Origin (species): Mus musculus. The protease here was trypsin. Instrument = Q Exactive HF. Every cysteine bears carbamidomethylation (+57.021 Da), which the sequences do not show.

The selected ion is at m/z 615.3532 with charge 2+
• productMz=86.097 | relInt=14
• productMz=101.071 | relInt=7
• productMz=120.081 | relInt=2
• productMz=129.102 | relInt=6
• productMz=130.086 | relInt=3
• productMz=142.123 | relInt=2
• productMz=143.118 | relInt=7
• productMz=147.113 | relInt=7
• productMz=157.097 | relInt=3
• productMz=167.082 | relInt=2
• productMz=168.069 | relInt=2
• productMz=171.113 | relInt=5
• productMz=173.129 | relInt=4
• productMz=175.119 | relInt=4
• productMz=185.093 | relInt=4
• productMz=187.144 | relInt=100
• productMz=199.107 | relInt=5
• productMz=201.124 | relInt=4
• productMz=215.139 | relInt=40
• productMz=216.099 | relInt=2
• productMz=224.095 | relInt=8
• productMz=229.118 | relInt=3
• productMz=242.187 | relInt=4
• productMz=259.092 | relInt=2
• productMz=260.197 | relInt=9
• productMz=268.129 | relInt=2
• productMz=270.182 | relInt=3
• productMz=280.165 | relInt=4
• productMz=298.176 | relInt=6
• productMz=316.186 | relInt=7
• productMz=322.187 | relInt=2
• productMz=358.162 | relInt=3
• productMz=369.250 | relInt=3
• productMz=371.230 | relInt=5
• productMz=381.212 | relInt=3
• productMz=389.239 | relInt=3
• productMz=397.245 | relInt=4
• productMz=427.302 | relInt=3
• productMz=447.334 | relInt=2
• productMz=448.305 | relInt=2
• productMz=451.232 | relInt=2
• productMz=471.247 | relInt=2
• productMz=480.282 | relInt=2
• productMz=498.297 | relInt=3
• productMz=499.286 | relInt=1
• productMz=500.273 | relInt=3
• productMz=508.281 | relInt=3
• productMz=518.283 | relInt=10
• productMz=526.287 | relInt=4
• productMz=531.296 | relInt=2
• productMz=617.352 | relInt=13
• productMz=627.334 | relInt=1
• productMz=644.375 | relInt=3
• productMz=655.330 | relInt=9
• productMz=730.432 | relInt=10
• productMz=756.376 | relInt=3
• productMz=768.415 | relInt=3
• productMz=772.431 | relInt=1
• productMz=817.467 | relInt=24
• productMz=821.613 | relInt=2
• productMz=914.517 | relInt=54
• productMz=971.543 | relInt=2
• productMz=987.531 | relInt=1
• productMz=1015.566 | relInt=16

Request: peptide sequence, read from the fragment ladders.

The precursor at m/z 615.3532, charge 2+, has a neutral mass of 1228.692 Da.

y ions read from the C-terminal end; the starting point is water plus a proton (19.018):
y1 147.113: +128.095 = K
y2 260.197: +113.084 = L/I
y3 389.239: +129.042 = E
y4 518.283: +129.044 = E
y5 617.352: +99.069 = V
y6 730.432: +113.080 = L/I
y7 817.467: +87.035 = S
y8 914.517: +97.050 = P
y9 1015.566: +101.049 = T
Between the last y ion and the whole peptide (MH+): 214.13 = a gap that fits L/I + T (order open)

Series: b; read from: N-terminus; start: a proton (1.007):
b2 215.139: +214.132 = a gap that fits L/I + T (order open)
b3 316.186: +101.047 = T
b5 500.273: +184.087 = a gap that fits P + S (order open)

These singly charged ions give only part of the sequence: <214.132>TPSLVEELK. L stands for leucine or isoleucine, which have the same mass.

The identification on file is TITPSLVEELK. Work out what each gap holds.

Gap 214.132 -> TI (214.132)
Its calculated mass is 1228.691 Da, and the precursor gives 1228.692.

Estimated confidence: 0.99
Explained peaks:
- y1, 147.113
- y2, 260.197
- y3, 389.239
- y4, 518.283
- y5, 617.352
- y6, 730.432
- y7, 817.467
- y8, 914.517
- y9, 1015.566
- b2, 215.139
- b3, 316.186
- b5, 500.273
- y1-H2O, 129.102
- y1-NH3, 130.086
- y2-H2O, 242.187
- y3-H2O, 371.230
- y9-H2O(2+), 499.286
- b3-H2O, 298.176
- a2, 187.144
- int. PS-CO, 157.097
- int. PS-H2O, 167.082
- int. TP-CO, 171.113
- int. SL-CO, 173.129
- int. PS, 185.093
- int. TP, 199.107
- int. SL, 201.124
- int. VE, 229.118
- int. EE, 259.092
- int. VEE, 358.162
- int. PSLV, 397.245
- int. LVEE, 471.247
- int. PSLVE, 526.287
- int. PSLVEE, 655.330
- imm(L/I), 86.097